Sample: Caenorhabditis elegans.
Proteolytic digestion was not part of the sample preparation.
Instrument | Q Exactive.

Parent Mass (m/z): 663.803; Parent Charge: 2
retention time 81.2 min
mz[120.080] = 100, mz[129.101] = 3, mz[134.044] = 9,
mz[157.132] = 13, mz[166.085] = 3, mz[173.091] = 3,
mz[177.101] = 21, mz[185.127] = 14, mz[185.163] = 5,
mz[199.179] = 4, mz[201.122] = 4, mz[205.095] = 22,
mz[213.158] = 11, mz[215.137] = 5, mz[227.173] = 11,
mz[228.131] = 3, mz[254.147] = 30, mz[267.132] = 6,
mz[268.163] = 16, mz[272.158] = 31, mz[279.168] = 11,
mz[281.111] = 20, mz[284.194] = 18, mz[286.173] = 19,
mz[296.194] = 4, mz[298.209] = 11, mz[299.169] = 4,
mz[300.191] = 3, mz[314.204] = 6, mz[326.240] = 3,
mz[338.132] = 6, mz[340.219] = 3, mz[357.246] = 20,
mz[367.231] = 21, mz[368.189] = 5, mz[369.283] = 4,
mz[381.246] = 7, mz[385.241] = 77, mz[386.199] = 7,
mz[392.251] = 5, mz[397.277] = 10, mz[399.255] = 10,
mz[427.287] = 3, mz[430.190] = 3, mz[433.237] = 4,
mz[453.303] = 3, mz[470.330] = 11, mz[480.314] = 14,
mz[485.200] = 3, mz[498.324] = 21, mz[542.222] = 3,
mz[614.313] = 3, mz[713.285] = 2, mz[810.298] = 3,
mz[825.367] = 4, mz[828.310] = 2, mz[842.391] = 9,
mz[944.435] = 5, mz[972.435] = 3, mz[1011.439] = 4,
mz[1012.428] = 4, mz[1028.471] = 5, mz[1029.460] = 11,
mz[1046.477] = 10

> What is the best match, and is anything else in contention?
ALNSLDGNGFGFD - very strong

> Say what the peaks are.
{"134.044": "y1", "281.111": "y2", "338.132": "y3", "485.200": "y4", "542.222": "y5", "713.285": "y7", "828.310": "y8", "185.127": "b2", "299.169": "b3", "386.199": "b4", "614.313": "b6", "842.391": "b9", "1046.477": "b11", "810.298": "y8-H2O", "368.189": "b4-H2O", "825.367": "b9-NH3", "972.435": "b10-NH3", "1028.471": "b11-H2O", "1029.460": "b11-NH3", "157.132": "a2", "430.190": "internal-NSLD", "120.080": "Imm-F"}

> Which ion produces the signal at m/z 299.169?
m/z: 299.169 | Ion: b3 | Description: the first 3 residues (ALN), charge 1+

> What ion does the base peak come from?
m/z 120.080 is labelled Imm-F, which refers to the immonium ion of phenylalanine.

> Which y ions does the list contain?
y1, y2, y3, y4, y5, y7 and y8.

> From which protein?
Neuropeptide-Like Protein (nlp-14, Q18915), residues 188 to 200.